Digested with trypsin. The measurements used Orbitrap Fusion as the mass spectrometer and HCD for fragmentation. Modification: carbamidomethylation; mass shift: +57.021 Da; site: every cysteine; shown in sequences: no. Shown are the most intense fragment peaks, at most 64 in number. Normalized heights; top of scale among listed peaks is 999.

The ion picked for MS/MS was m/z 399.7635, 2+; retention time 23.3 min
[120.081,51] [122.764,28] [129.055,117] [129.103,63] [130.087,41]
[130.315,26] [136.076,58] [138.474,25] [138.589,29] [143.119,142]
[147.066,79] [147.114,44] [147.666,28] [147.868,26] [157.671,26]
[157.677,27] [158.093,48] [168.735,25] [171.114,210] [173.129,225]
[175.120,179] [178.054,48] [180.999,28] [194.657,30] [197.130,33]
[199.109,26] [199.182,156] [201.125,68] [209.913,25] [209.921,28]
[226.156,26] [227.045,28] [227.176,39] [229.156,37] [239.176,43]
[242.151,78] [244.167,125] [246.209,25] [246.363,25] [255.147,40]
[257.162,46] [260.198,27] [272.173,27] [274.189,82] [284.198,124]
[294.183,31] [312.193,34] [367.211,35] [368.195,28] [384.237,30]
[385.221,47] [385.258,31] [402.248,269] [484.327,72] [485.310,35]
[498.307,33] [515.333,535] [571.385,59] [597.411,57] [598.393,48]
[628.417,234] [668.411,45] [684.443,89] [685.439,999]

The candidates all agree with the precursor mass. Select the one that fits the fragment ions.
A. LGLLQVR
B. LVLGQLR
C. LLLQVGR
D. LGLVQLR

A (LGLLQVR). Tally of matched b and y ions: 8 for A, 2 for B, 3 for C and 6 for D.

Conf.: confident, 99%
Fragment matches: 143.119 is a2, 158.093 is y1-NH3, 171.114 is b2, 175.120 is y1, 199.182 is internal LL-CO, 227.176 is internal LL, 242.151 is internal LQ, 257.162 is y2-NH3, 274.189 is y2, 284.198 is b3, 384.237 is y3-H2O, 385.221 is y3-NH3, 402.248 is y3, 498.307 is y4-NH3, 515.333 is y4, 628.417 is y5, 668.411 is y6-NH3, 685.439 is y6